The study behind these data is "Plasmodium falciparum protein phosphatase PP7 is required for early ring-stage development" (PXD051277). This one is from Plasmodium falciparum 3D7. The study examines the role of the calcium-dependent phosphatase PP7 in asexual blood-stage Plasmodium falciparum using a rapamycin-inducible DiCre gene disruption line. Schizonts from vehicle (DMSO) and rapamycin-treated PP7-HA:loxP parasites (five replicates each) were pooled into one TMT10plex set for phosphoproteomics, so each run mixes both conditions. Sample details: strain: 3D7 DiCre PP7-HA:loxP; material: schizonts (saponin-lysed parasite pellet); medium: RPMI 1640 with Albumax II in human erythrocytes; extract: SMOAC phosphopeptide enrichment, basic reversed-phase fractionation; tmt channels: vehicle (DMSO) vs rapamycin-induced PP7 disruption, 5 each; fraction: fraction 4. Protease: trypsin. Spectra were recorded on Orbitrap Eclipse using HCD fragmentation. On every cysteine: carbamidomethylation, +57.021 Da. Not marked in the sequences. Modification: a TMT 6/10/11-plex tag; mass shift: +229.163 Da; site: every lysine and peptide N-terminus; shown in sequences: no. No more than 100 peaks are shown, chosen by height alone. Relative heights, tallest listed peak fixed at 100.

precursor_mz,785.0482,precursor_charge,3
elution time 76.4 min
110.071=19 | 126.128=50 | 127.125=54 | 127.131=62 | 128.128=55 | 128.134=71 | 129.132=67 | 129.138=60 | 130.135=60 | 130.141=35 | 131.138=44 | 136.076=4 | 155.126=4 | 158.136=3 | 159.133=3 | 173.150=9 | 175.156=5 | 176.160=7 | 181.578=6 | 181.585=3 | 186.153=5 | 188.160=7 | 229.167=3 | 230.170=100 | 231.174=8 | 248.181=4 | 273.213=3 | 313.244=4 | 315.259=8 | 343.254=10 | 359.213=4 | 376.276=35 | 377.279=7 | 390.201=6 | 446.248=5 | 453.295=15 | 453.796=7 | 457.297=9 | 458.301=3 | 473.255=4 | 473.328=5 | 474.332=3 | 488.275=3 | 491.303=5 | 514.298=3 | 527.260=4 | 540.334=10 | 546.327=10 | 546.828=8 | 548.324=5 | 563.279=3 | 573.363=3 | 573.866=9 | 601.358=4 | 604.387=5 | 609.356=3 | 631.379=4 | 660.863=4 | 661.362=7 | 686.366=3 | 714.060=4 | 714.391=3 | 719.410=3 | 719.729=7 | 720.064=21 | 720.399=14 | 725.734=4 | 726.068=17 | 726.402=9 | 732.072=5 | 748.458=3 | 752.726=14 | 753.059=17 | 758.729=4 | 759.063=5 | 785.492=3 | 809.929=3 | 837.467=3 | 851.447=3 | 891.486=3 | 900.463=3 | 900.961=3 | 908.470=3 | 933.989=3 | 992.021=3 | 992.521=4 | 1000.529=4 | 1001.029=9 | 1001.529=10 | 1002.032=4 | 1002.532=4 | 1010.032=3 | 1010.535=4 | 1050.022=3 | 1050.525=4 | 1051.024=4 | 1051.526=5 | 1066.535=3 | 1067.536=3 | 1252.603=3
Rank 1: LNT[+79.9663]S[+79.9663]LDNDADKGDK 99%
Molecular formula: C84[13C]12H162N21[15N]3O39P2; Calculated mass: 2352.1220 Da; Precursor mass error: +0.3 ppm; Intensity explained: 68%; Protein's organism: Plasmodium falciparum; Neutral mass: 2352.123 Da; Order not shown by the fragments: T3-D6, N7-D8, A9-D10
Fragment assignments: 376.276 = y1 | 491.303 = y2 | 548.324 = y3 | 453.295 = y4++ | 546.327 = y6++ | 660.863 = y8++ | 343.254 = b1 | 457.297 = b2 | 540.334 = b3-H3PO4 | 315.259 = a1 | 230.170 = whole tag | 126.128 = tag reporter | 127.125 = tag reporter | 127.131 = tag reporter | 128.128 = tag reporter | 128.134 = tag reporter | 129.132 = tag reporter | 129.138 = tag reporter | 130.135 = tag reporter | 130.141 = tag reporter | 131.138 = tag reporter | 231.174 = whole tag M+1 | 377.279 = y1 M+1 | 453.796 = y4++ M+1 | 458.301 = b2 M+1 | 546.828 = y6++ M+1 | 661.362 = y8++ M+1